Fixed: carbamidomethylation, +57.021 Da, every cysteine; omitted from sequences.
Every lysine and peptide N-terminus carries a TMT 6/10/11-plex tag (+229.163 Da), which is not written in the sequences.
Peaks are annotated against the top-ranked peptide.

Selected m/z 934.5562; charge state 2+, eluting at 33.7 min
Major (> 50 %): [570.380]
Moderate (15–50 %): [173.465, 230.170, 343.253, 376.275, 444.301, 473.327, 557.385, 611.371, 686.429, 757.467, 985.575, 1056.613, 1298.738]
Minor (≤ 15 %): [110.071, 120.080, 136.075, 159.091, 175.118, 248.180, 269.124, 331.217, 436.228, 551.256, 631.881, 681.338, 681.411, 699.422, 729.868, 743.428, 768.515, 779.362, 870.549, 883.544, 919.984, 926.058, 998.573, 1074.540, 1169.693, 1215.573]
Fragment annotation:
y(1) 376.275
y(2) 473.327
y(3) 570.380
y(4) 699.422
y(6) 883.544
y(7) 998.573
b(1) 331.217
b(2) 444.301
b(3) 557.385
b(4) 686.429
b(5) 757.467
b(6) 870.549
b(7) 985.575
b(8) 1056.613
b(9) 1169.693
b(10) 1298.738
y(4)-H2O 681.411
intact tag 230.170
Suggested sequence: TLLEAIDAIEPPK (almost certain)
Modified residues: only the fixed ones
Share of listed intensity explained: 70%
Cleavages seen: 12 of 12
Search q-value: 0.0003
Source protein: Elongation factor 1-alpha (CTHT_0012210, G0S136)
Location: 226-238
Species: Chaetomium thermophilum
Order not shown by the fragments: none

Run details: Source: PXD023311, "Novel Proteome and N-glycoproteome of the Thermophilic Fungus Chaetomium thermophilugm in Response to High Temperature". Biological source: Thermochaetoides thermophila. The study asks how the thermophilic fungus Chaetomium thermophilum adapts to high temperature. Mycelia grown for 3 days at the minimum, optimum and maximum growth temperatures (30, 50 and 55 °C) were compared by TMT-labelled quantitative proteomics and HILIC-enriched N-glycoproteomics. Sample details: strain: CGMCC 3.17990; material: mycelium; medium: CCM medium; time: 3 days growth; temperature: 30, 50 and 55 °C mixed in one TMT set; fraction: 1. Digestion: trypsin. Recorded with HCD fragmentation (instrument: Q Exactive Plus).